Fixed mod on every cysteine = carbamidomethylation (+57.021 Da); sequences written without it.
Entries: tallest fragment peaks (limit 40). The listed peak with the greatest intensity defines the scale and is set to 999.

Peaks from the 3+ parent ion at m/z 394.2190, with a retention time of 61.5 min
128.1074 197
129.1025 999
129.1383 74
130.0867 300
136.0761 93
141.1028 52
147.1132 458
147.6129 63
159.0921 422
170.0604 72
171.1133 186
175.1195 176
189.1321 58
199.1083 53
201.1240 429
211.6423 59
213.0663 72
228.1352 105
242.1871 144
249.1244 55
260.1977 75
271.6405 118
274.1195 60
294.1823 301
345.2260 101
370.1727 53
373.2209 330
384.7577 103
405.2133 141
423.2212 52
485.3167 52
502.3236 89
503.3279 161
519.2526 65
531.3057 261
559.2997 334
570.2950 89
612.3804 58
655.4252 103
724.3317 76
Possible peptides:
- KLPTGNFEFK: almost certain
Mods: none
Error: +5.4 ppm
Share of listed intensity explained: 40%
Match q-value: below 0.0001
Observed mass: 1179.635 Da
Order not shown by the fragments: K1-L2, P3-N6
Ions assigned: y1-H2O+ at 129.10; y1-NH3+ at 130.09; y1+ at 147.11; b4-H2O++ at 211.64; b2+ at 242.19; y2+ at 294.18; int(PTGN) at 370.17; y3-H2O+ at 405.21; y3+ at 423.22; y4+ at 570.30; y6-NH3+ at 724.33

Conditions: The analysed material came from Bombyx mori. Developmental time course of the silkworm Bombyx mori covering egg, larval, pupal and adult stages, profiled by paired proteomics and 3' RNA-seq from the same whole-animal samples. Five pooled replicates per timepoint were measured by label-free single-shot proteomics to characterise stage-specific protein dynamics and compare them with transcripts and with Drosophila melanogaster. Protease: trypsin. Instrument: Orbitrap Exploris 480, HCD.